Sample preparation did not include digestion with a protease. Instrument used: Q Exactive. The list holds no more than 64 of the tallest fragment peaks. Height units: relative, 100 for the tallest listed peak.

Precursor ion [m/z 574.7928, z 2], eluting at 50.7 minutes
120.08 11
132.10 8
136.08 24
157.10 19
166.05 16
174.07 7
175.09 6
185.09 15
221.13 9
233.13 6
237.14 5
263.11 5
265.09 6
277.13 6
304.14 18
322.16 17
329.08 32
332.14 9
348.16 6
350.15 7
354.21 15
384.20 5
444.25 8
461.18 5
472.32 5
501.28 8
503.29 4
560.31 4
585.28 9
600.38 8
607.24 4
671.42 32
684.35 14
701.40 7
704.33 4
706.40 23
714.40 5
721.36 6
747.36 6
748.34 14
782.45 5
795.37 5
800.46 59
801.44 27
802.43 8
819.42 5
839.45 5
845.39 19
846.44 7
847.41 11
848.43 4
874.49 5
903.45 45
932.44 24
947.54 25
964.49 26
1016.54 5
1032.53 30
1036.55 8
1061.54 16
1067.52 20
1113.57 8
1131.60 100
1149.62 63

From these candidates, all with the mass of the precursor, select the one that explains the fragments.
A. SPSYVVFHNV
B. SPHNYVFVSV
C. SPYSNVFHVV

Answer: C
Matching the b and y ions to the spectrum gives 4 for A, 5 for B and 9 for C.

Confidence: 99%
Fragment assignments: {"y(3)": 354.21, "y(4)": 501.28, "y(6)": 714.40, "y(8)": 964.49, "y(9)": 1061.54, "b(2)": 185.09, "b(3)": 348.16, "b(7)": 795.37, "b(8)": 932.44, "a(2)": 157.10, "int. VFH": 384.20, "imm F": 120.08, "imm Y": 136.08}